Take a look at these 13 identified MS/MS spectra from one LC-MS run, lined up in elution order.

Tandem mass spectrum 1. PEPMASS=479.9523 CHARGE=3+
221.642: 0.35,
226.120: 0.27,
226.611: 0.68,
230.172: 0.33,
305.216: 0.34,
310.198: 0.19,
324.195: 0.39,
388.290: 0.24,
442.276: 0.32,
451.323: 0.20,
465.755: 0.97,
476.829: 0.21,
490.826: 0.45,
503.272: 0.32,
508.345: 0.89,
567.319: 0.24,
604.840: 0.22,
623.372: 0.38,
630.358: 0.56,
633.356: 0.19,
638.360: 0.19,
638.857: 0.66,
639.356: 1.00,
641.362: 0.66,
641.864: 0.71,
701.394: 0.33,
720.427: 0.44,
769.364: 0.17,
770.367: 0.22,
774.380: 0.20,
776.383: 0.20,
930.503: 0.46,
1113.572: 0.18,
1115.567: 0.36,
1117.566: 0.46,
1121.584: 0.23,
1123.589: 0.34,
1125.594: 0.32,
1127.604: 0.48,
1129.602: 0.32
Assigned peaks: {"305.216": "cleaved tag", "324.195": "b3++", "451.323": "y1", "465.755": "b6++", "508.345": "y2", "623.372": "y3", "630.358": "b3-NH3", "701.394": "b4-NH3", "720.427": "y4", "930.503": "b6"}
First choice: [TMTpro]-RGEAPDGK[TMTpro] (firm)
Theoretical neutral mass: 1436.8233 Da
Precursor neutral mass: 1436.835 Da

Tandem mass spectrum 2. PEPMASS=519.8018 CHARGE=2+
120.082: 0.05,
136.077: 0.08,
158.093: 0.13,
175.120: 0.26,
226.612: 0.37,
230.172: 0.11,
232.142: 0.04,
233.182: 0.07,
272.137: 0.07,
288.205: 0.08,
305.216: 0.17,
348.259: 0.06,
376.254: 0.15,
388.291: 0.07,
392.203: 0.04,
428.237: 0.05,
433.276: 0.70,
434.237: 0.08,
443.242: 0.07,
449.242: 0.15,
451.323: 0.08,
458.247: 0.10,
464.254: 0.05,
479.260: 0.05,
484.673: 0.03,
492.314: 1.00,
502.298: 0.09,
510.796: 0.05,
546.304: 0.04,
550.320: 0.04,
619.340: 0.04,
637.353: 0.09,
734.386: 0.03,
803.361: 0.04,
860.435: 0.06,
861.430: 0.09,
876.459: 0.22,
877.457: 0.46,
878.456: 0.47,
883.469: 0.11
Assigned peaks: {"158.093": "y1-NH3", "175.120": "y1", "232.142": "y2", "272.137": "y3-NH3", "305.216": "cleaved tag", "510.796": "parent-H2O++", "546.304": "y6", "550.320": "b3", "619.340": "b4-H2O", "637.353": "b4"}
First choice: [TMTpro]-STGSLGGR (good)
Theoretical neutral mass: 1037.5790 Da
Precursor neutral mass: 1037.589 Da

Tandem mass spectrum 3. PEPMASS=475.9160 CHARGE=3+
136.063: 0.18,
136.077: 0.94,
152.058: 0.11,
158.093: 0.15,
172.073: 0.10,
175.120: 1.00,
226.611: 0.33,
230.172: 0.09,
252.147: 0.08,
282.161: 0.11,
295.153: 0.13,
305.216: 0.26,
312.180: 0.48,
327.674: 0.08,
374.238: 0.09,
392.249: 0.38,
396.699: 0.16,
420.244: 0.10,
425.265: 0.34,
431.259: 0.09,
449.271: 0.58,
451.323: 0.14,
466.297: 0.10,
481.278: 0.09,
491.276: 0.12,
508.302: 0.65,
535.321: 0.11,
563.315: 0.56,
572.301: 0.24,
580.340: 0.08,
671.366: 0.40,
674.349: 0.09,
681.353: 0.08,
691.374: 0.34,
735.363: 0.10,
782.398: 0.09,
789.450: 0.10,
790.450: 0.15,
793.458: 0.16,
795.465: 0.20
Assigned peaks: {"136.077": "immonium Y", "158.093": "y1-NH3", "172.073": "int. GN", "175.120": "y1", "295.153": "y2-NH3", "305.216": "cleaved tag", "312.180": "y2", "392.249": "b1", "425.265": "y3", "431.259": "b2-H2O", "449.271": "b2", "508.302": "y4-CH4SO", "535.321": "a3", "563.315": "b3", "572.301": "y4", "671.366": "y5-CH4SO", "674.349": "b4-NH3", "691.374": "b4", "735.363": "y5"}
First choice: [TMTpro]-SGNQYM[Oxidation]LHR (firm)
Theoretical neutral mass: 1424.7155 Da
Precursor neutral mass: 1424.726 Da

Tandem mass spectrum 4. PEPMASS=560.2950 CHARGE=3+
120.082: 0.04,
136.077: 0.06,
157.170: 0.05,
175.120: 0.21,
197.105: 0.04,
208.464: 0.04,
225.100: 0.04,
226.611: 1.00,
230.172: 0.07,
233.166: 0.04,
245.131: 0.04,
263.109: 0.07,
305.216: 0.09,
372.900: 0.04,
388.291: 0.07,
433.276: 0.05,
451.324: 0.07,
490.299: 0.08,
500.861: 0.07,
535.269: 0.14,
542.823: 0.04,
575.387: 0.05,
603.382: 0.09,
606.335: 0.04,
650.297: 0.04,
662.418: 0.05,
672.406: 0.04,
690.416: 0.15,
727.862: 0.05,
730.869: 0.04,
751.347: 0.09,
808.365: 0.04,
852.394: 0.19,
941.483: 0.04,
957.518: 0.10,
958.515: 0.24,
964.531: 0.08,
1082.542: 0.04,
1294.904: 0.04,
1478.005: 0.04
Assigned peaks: {"175.120": "y1", "305.216": "cleaved tag", "433.276": "b1", "490.299": "b2", "535.269": "y4", "575.387": "a3", "603.382": "b3", "650.297": "y5", "662.418": "a4", "672.406": "b4-H2O", "690.416": "b4", "751.347": "y6", "852.394": "y7"}
First choice: [TMTpro]-QGLSHTTDMQTR (firm)
Theoretical neutral mass: 1677.8429 Da
Precursor neutral mass: 1677.863 Da

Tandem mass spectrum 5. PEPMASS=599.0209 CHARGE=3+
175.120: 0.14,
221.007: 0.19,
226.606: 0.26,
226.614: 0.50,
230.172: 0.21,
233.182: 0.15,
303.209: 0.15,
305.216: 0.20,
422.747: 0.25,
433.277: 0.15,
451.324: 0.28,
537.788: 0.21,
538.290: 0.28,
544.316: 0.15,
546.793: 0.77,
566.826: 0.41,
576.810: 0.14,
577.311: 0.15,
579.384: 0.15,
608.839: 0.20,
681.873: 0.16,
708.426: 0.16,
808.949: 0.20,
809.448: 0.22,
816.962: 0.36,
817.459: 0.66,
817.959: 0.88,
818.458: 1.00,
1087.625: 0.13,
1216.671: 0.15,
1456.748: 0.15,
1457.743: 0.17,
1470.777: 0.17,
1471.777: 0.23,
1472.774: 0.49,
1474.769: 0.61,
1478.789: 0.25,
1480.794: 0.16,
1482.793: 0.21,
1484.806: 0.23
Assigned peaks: {"305.216": "cleaved tag", "433.277": "b1", "451.324": "y1", "544.316": "b6++", "579.384": "y2", "608.839": "b7++", "708.426": "y3", "1087.625": "b6", "1216.671": "b7"}
First choice: [TMTpro]-QRQQLEEQK[TMTpro] (good)
Theoretical neutral mass: 1794.0245 Da
Precursor neutral mass: 1794.041 Da

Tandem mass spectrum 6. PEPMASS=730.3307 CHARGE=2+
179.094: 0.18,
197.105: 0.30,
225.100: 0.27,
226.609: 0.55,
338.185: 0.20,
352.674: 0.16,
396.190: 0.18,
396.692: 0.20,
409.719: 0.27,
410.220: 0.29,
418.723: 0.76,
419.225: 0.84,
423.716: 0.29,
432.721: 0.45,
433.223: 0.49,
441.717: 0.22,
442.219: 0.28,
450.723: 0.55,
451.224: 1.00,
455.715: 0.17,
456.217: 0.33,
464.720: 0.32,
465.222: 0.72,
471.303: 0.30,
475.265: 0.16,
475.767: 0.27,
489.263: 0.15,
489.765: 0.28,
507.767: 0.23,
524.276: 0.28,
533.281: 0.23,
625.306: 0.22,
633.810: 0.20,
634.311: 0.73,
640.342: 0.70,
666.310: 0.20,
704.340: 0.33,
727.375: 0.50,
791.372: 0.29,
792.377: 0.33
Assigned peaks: {"396.190": "y6++", "433.223": "y3-H2O", "451.224": "y3", "455.715": "y7-H2O++", "464.720": "y7++", "791.372": "y6"}
First choice: [Acetyl]-MFPNHQDPEFR (good)
Theoretical neutral mass: 1458.6350 Da
Precursor neutral mass: 1458.647 Da

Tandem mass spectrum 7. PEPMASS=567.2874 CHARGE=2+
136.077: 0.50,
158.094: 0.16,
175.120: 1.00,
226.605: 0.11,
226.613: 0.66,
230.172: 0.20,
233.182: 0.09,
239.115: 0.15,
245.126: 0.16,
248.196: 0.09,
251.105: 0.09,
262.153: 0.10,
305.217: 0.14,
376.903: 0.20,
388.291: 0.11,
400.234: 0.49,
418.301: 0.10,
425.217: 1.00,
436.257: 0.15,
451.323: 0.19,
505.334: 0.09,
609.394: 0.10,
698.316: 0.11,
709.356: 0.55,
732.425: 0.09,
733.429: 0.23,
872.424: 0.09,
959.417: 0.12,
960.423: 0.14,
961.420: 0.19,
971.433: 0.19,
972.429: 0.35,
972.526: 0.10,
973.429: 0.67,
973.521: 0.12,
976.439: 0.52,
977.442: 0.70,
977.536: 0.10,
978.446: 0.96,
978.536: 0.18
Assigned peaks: {"136.077": "immonium Y", "158.094": "y1-NH3", "175.120": "y1", "245.126": "y2-NH3", "262.153": "y2", "305.217": "cleaved tag", "425.217": "y3", "436.257": "b1", "698.316": "y6", "709.356": "b4", "872.424": "b5"}
First choice: [TMTpro]-MASDYSR (firm)
Theoretical neutral mass: 1132.5507 Da
Precursor neutral mass: 1132.560 Da

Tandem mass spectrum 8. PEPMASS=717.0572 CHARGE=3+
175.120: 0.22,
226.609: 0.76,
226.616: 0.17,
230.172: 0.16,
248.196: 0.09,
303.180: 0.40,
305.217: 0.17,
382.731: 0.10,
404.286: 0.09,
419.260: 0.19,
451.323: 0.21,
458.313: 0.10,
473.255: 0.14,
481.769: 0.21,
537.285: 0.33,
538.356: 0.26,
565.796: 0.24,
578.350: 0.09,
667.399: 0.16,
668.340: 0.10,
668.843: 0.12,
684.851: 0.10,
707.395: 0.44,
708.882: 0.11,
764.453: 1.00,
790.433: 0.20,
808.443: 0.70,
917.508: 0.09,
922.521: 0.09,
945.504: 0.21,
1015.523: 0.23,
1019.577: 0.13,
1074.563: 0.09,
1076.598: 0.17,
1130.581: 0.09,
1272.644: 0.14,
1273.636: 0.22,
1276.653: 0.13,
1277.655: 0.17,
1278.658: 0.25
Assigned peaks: {"305.217": "cleaved tag", "382.731": "y4++", "404.286": "b1", "451.323": "y1", "473.255": "b6++", "537.285": "b7++", "538.356": "y2", "565.796": "b8++", "578.350": "b3", "667.399": "y3", "684.851": "b11-NH3++", "707.395": "b4", "764.453": "y4", "790.433": "b5-H2O", "808.443": "b5", "917.508": "a6", "922.521": "y6", "945.504": "b6", "1019.577": "y7", "1076.598": "y8", "1130.581": "b8"}
First choice: [TMTpro]-VSSETHQGPGTPESK[TMTpro] (firm)
Theoretical neutral mass: 2148.1308 Da
Precursor neutral mass: 2148.150 Da

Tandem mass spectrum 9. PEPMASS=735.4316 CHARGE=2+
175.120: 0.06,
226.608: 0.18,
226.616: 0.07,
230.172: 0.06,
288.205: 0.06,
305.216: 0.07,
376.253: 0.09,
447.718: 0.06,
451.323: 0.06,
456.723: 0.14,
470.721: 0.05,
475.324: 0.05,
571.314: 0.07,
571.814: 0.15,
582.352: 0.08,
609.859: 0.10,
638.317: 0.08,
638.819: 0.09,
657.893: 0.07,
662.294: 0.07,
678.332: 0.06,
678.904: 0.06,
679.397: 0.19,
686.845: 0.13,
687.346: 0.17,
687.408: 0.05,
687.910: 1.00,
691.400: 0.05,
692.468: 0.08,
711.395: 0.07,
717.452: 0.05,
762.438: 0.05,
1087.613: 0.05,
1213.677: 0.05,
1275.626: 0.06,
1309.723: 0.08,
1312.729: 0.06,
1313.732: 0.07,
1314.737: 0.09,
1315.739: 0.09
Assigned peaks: {"305.216": "cleaved tag", "376.253": "b1", "451.323": "y1", "475.324": "b2", "691.400": "b4", "762.438": "b5"}
First choice: [TMTpro]-AVSEAQEK[TMTpro] (good)
Theoretical neutral mass: 1468.8383 Da
Precursor neutral mass: 1468.849 Da

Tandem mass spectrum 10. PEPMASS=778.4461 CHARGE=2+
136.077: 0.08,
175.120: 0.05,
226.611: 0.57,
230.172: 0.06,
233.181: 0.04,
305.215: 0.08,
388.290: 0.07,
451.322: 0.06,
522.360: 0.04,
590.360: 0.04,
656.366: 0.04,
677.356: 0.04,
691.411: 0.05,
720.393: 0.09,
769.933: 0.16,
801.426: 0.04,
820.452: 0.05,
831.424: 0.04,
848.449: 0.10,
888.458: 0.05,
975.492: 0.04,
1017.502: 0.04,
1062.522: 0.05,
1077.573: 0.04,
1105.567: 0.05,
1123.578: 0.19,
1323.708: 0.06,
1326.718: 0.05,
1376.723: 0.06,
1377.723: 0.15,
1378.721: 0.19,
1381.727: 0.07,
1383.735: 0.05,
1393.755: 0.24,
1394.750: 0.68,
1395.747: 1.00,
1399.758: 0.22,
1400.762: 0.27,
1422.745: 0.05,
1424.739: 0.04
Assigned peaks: {"305.215": "cleaved tag", "451.322": "y1", "522.360": "y2", "590.360": "b2", "691.411": "a3", "769.933": "parent-NH3++", "820.452": "y4-NH3", "831.424": "b4-NH3", "848.449": "b4", "1017.502": "b5-NH3", "1077.573": "a6", "1105.567": "b6"}
First choice: [TMTpro]-EREEWAK[TMTpro] (good)
Theoretical neutral mass: 1554.8651 Da
Precursor neutral mass: 1554.878 Da

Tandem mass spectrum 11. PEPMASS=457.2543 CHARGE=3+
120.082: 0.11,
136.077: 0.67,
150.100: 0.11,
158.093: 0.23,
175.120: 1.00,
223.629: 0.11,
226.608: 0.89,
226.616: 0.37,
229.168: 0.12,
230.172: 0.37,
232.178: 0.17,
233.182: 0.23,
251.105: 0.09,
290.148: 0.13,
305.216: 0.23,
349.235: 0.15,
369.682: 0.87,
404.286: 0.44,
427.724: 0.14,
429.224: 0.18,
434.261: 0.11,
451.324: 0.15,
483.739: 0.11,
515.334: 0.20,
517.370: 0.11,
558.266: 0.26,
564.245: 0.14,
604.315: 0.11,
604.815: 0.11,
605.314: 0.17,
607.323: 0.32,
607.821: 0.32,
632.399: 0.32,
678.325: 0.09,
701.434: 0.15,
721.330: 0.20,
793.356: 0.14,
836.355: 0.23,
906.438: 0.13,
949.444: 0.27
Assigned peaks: {"136.077": "immonium Y", "158.093": "y1-NH3", "175.120": "y1", "223.629": "y3++", "290.148": "y2", "305.216": "cleaved tag", "369.682": "y5++", "404.286": "b1", "429.224": "y3-NH3", "483.739": "y7++", "517.370": "b2", "558.266": "y4-NH3", "564.245": "int. DYER", "632.399": "b3", "721.330": "y5-NH3", "836.355": "y6-NH3", "949.444": "y7-NH3"}
First choice: [TMTpro]-VLDYERDR (firm)
Theoretical neutral mass: 1368.7322 Da
Precursor neutral mass: 1368.741 Da

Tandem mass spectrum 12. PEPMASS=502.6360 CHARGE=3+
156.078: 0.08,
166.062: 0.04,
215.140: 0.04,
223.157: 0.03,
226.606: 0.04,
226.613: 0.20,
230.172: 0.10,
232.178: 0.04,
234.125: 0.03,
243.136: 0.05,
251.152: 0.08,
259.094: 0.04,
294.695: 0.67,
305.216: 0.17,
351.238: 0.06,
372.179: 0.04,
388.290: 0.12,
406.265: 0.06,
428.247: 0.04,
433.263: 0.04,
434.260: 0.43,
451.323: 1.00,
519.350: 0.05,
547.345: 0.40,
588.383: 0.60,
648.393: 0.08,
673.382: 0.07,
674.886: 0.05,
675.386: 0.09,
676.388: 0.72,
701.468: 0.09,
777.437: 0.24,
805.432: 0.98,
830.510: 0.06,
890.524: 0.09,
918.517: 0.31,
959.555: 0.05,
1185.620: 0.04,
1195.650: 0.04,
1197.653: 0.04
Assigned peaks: {"215.140": "int. IE-CO", "223.157": "int. LH-CO", "243.136": "int. IE", "251.152": "int. LH", "259.094": "int. EE", "294.695": "y2++", "305.216": "cleaved tag", "351.238": "y3++", "372.179": "int. IEE", "406.265": "a1", "434.260": "b1", "451.323": "y1", "519.350": "a2", "547.345": "b2", "588.383": "y2", "648.393": "a3", "676.388": "b3", "701.468": "y3", "777.437": "a4", "805.432": "b4", "830.510": "y4", "890.524": "a5", "918.517": "b5", "959.555": "y5"}
First choice: [TMTpro]-EIEELHK[TMTpro] (firm)
Theoretical neutral mass: 1504.8746 Da
Precursor neutral mass: 1504.886 Da

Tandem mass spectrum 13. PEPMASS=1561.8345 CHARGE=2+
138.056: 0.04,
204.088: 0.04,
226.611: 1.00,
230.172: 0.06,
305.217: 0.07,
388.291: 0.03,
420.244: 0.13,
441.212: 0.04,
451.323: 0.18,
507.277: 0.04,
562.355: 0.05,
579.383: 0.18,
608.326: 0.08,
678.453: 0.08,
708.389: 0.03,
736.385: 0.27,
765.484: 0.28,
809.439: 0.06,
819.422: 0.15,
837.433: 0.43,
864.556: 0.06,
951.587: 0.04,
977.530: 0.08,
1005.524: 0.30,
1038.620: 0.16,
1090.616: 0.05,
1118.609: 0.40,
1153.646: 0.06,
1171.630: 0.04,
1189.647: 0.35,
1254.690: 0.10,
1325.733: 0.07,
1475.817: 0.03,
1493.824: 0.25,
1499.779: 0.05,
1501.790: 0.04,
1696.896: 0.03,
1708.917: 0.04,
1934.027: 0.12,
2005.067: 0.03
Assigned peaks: {"305.217": "cleaved tag", "420.244": "b1", "441.212": "int. PQSQ", "451.323": "y1", "507.277": "b2", "562.355": "y2-NH3", "579.383": "y2", "608.326": "b3", "678.453": "y3", "708.389": "a4", "736.385": "b4", "765.484": "y4", "809.439": "a5", "819.422": "b5-H2O", "837.433": "b5", "864.556": "y5", "951.587": "y6", "977.530": "a7", "1005.524": "b7", "1038.620": "y7", "1090.616": "a8", "1118.609": "b8", "1153.646": "y8", "1171.630": "b9-H2O", "1189.647": "b9", "1254.690": "y9", "1325.733": "y10", "1475.817": "y12-H2O", "1493.824": "y12", "1501.790": "b12", "1708.917": "y14", "1934.027": "y16", "2005.067": "y17"}
First choice: [TMTpro]-DSTQTPAIAPQSQPAATDSSVSVQK[TMTpro] (firm)
Theoretical neutral mass: 3121.6388 Da
Precursor neutral mass: 3121.654 Da

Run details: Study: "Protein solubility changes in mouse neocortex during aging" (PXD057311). This one is from Mus musculus. Recorded for this sample: run type: fraction series; material: neocortex; fraction: basic pH fraction 54. Protein cleavage by trypsin. Which instrument and fragmentation? Orbitrap Exploris 480 and HCD.